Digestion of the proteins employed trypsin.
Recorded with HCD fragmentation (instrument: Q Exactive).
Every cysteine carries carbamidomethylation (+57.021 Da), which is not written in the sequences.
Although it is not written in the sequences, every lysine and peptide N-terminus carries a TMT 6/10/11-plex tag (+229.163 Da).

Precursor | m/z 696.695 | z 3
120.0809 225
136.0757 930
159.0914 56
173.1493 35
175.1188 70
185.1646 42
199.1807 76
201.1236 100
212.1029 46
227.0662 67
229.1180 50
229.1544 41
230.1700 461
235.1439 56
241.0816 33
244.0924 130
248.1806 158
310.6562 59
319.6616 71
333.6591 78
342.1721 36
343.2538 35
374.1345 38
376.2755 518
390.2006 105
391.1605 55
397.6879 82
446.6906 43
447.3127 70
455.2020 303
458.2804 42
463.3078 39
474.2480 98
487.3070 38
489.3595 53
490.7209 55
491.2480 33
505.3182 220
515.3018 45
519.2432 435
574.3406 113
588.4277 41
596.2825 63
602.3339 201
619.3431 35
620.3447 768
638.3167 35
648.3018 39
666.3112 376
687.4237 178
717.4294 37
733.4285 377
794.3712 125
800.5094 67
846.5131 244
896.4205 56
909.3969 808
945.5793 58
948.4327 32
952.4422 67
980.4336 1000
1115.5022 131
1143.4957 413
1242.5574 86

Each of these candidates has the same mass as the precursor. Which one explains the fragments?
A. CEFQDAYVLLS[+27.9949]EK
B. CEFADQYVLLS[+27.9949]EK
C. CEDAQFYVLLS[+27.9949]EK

The answer is A.

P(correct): 0.90
Ion assignments: b6 980.4336; immonium Y 136.0757; b5 909.3969; y3 620.3447; y1 376.2755; intact tag 230.1700; b2 519.2432; b7 1143.4957; y4 733.4285; b3 666.3112; y5 846.5131; immonium F 120.0809; y2 505.3182; y3-H2O 602.3339; a7 1115.5022; internal QD 244.0924; b4 794.3712; b1 390.2006; internal LS[+27.9949]-CO 201.1236; b8 1242.5574; a6 952.4422; y6 945.5793; internal FQD 391.1605; internal LS[+27.9949] 229.1180; b3-H2O 648.3018; y2-H2O 487.3070; a3 638.3167; a2 491.2480